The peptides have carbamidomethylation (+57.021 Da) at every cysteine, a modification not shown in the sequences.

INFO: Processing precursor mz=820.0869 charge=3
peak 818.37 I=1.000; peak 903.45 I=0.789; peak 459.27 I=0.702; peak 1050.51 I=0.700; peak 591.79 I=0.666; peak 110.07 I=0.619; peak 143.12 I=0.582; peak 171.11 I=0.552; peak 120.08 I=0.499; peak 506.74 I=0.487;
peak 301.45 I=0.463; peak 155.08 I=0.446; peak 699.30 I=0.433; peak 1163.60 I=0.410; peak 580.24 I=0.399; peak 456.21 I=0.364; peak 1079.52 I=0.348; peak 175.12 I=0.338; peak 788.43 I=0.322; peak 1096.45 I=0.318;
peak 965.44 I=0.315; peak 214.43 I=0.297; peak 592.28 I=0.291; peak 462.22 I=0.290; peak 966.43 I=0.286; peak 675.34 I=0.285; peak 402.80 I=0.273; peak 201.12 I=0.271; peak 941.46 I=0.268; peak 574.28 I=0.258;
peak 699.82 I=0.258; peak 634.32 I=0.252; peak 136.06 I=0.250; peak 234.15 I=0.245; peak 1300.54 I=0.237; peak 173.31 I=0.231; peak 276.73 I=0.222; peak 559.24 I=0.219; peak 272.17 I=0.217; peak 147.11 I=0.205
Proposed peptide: AVTPAHPANHADIIFDITDGNLR
Match confidence: confident
Molecular formula: C108H168N32O34
Precursor error: -0.5 ppm
Share of listed intensity explained: 47%
Bond coverage: 11 of 22
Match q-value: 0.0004
Precursor neutral mass: 2457.239 Da
Order not fixed by the main ion series: A1-V2, T3-H6, P7-D12, G20-L22
Fragment assignments:
peak 818.37 I=1.000 = ?; peak 903.45 I=0.789 = y8; peak 459.27 I=0.702 = y4; peak 1050.51 I=0.700 = y9; peak 591.79 I=0.666 = b12²⁺; peak 110.07 I=0.619 = immonium H; peak 143.12 I=0.582 = a2; peak 171.11 I=0.552 = b2; peak 120.08 I=0.499 = immonium F; peak 506.74 I=0.487 = ?;
peak 301.45 I=0.463 = ?; peak 155.08 I=0.446 = ?; peak 699.30 I=0.433 = ?; peak 1163.60 I=0.410 = y10; peak 580.24 I=0.399 = ?; peak 456.21 I=0.364 = ?; peak 1079.52 I=0.348 = ?; peak 175.12 I=0.338 = y1; peak 788.43 I=0.322 = y7; peak 1096.45 I=0.318 = ?;
peak 965.44 I=0.315 = ?; peak 214.43 I=0.297 = ?; peak 592.28 I=0.291 = ?; peak 462.22 I=0.290 = ?; peak 966.43 I=0.286 = ?; peak 675.34 I=0.285 = y6; peak 402.80 I=0.273 = ?; peak 201.12 I=0.271 = internal-VT; peak 941.46 I=0.268 = y17²⁺; peak 574.28 I=0.258 = y5;
peak 699.82 I=0.258 = ?; peak 634.32 I=0.252 = ?; peak 136.06 I=0.250 = ?; peak 234.15 I=0.245 = ?; peak 1300.54 I=0.237 = ?; peak 173.31 I=0.231 = ?; peak 276.73 I=0.222 = ?; peak 559.24 I=0.219 = ?; peak 272.17 I=0.217 = ?; peak 147.11 I=0.205 = ?

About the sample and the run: Source species: Sus scrofa domesticus. Proteins were cut into peptides with trypsin. Instrument = Q Exactive HF; fragmentation = HCD.